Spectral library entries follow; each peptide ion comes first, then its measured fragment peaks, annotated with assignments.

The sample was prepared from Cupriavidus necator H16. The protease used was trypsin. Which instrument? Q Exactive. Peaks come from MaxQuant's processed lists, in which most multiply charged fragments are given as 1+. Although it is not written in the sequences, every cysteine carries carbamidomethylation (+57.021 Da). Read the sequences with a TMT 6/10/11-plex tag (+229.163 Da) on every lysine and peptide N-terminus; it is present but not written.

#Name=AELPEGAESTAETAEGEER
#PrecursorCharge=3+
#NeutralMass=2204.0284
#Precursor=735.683
# MZ | INTENSITY | Ion
101.07 | 7 | 
102.06 | 23 | immonium E
145.10 | 6 | int. TA-CO
171.08 | 11 | 
173.09 | 12 | int. TA
175.12 | 27 | y1
181.06 | 7 | 
199.07 | 6 | 
199.11 | 6 | int. PE-CO
201.09 | 16 | int. AE
227.10 | 13 | int. PE
230.17 | 16 | cleaved tag
258.11 | 8 | int. EGA
284.13 | 25 | int. PEG
301.21 | 8 | b1
302.14 | 6 | int. TAE
304.16 | 23 | y2
430.25 | 40 | b2
490.23 | 31 | y4
515.34 | 10 | a3
543.34 | 99 | b3
599.26 | 16 | 
619.27 | 18 | y5
621.24 | 9 | 
640.39 | 25 | b4
690.31 | 22 | y6
769.43 | 54 | b5
791.36 | 36 | y7
826.45 | 100 | b6
869.49 | 9 | a7
897.49 | 51 | b7
902.39 | 11 | y8-H2O
920.40 | 35 | y8
991.44 | 31 | y9
1026.53 | 20 | b8
1092.48 | 13 | y10
1095.56 | 6 | b9-H2O
1143.49 | 7 | 
1179.51 | 16 | y11
1469.98 | 6 | 
END
Estimated probability: 0.99

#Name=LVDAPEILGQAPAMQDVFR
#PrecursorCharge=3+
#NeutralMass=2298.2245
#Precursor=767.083
# MZ | INTENSITY | Ion
101.07 | 14 | immonium Q
102.06 | 12 | immonium E
110.07 | 15 | 
120.08 | 64 | immonium F
136.08 | 36 | 
141.10 | 12 | int. AP-CO
158.09 | 9 | y1-NH3
159.09 | 12 | 
169.06 | 7 | 
169.10 | 15 | int. AP
169.13 | 7 | 
171.11 | 9 | int. LG
171.15 | 9 | 
175.12 | 24 | y1
183.09 | 8 | 
186.09 | 15 | int. GQ
197.13 | 7 | 
201.09 | 8 | 
227.10 | 14 | int. PE
230.17 | 49 | cleaved tag
288.20 | 24 | 
343.26 | 11 | b1
376.28 | 35 | 
421.26 | 13 | y3
482.24 | 8 | y8²⁺
536.31 | 11 | 
557.35 | 42 | b3
628.39 | 44 | b4
665.35 | 8 | 
692.34 | 19 | 
807.41 | 12 | 
808.41 | 12 | 
839.41 | 12 | 
854.48 | 100 | b6
866.42 | 8 | y7
963.47 | 86 | y8
967.57 | 30 | b7
1034.51 | 9 | y9
1059.49 | 14 | 
1219.59 | 20 | y11
END
Estimated probability: 0.99

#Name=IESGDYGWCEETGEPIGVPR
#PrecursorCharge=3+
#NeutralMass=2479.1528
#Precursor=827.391
# MZ | INTENSITY | Ion
102.06 | 7 | immonium E
132.08 | 9 | 
133.04 | 23 | immonium C(cam)
136.08 | 24 | immonium Y
159.09 | 97 | immonium W
175.12 | 25 | y1
183.15 | 21 | int. PI-CO
187.09 | 9 | 
211.15 | 9 | int. PI
230.17 | 34 | cleaved tag
255.15 | 23 | y2-NH3
262.09 | 11 | int. CE-CO
268.17 | 17 | int. PIG
272.17 | 68 | y2
290.08 | 19 | int. CE
315.26 | 9 | a1
339.24 | 10 | 
343.26 | 14 | b1
367.24 | 8 | int. PIGV
376.28 | 8 | 
419.13 | 11 | int. CEE
428.26 | 29 | y4
472.30 | 12 | b2
515.31 | 7 | 
638.40 | 89 | y6
716.50 | 9 | 
731.38 | 75 | b5
767.44 | 9 | y7
824.47 | 41 | y8
894.44 | 29 | b6
925.51 | 34 | y9
951.47 | 100 | b7
1054.56 | 21 | y10
1077.51 | 11 | 
1109.55 | 28 | a8
1137.54 | 28 | b8
1183.60 | 19 | y11
1343.63 | 14 | y12
1498.79 | 11 | 
1652.92 | 27 | 
END
Estimated probability: 0.99

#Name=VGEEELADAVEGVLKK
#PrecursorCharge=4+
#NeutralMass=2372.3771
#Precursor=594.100
# MZ | INTENSITY | Ion
102.06 | 12 | immonium E
110.07 | 5 | 
120.08 | 5 | 
159.08 | 4 | int. GE-CO
187.07 | 9 | int. GE
230.17 | 20 | cleaved tag
285.01 | 4 | 
286.14 | 4 | int. DAV
299.06 | 5 | 
300.16 | 7 | int. LAD
329.24 | 5 | b1
355.07 | 8 | 
376.28 | 19 | y1
386.26 | 4 | b2
515.30 | 13 | b3
616.35 | 5 | a4
644.35 | 28 | b4
733.54 | 12 | y2
745.39 | 9 | a5
773.39 | 100 | b5
846.62 | 20 | y3
847.59 | 4 | 
848.59 | 10 | 
858.48 | 4 | a6
886.47 | 28 | b6
945.70 | 9 | y4
957.51 | 12 | b7
976.64 | 4 | 
977.63 | 11 | 
1002.71 | 85 | y5
1072.54 | 20 | b8
1076.70 | 7 | 
1113.74 | 10 | y6-H2O
1131.76 | 98 | y6
1143.57 | 13 | b9
1230.82 | 45 | y7
1261.76 | 5 | 
1301.86 | 21 | y8
1416.89 | 29 | y9
1487.92 | 13 | y10
END
Estimated probability: 0.99

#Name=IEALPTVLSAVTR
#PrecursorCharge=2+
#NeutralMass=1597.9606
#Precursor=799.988
# MZ | INTENSITY | Ion
110.07 | 5 | 
120.08 | 14 | 
136.08 | 12 | 
159.09 | 6 | 
169.10 | 4 | 
169.13 | 7 | 
175.12 | 18 | y1
181.10 | 4 | 
187.11 | 4 | 
197.13 | 5 | 
212.10 | 5 | 
230.17 | 46 | cleaved tag
233.17 | 9 | 
259.14 | 4 | y2-NH3
261.16 | 6 | 
315.26 | 12 | a1
343.26 | 13 | b1
376.28 | 6 | 
444.30 | 4 | a2
472.30 | 16 | b2
515.34 | 4 | a3
543.34 | 20 | b3
572.36 | 7 | 
628.43 | 5 | a4
656.42 | 20 | b4
685.45 | 9 | 
814.48 | 4 | 
854.52 | 6 | b6
935.58 | 8 | b7-H2O
943.56 | 26 | y9
953.59 | 5 | b7
1010.50 | 4 | 
1056.65 | 5 | y10
1127.68 | 9 | y11
1206.62 | 9 | 
1256.73 | 15 | y12
1369.81 | 4 | 
1441.85 | 25 | 
1444.86 | 12 | 
1598.97 | 100 | p
END
Estimated probability: 0.99

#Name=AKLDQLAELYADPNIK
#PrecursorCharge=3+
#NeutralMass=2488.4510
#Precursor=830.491
# MZ | INTENSITY | Ion
110.07 | 5 | 
120.08 | 8 | 
136.08 | 16 | immonium Y
173.15 | 5 | 
175.12 | 7 | 
212.10 | 6 | int. PN
230.17 | 33 | cleaved tag
263.14 | 3 | 
277.16 | 3 | int. LY
376.28 | 29 | y1
489.36 | 10 | y2
603.41 | 6 | y3
648.32 | 4 | 
658.47 | 4 | b2
683.43 | 4 | y4-NH3
700.46 | 76 | y4
731.46 | 5 | 
815.49 | 7 | y5
886.51 | 8 | 
886.58 | 54 | b4
986.64 | 5 | a5
1014.64 | 33 | b5
1049.59 | 7 | y7
1099.73 | 15 | a6
1127.72 | 34 | b6
1170.76 | 6 | a7
1198.76 | 43 | b7
1215.72 | 4 | 
1299.81 | 15 | a8
1327.80 | 100 | b8
1412.89 | 5 | a9
1440.89 | 38 | b9
1512.93 | 4 | 
1575.96 | 3 | a10
1603.95 | 6 | b10
1641.92 | 4 | 
1658.93 | 24 | 
1674.99 | 3 | b11
1790.01 | 12 | b12
2487.36 | 4 | 
END
Estimated probability: 0.99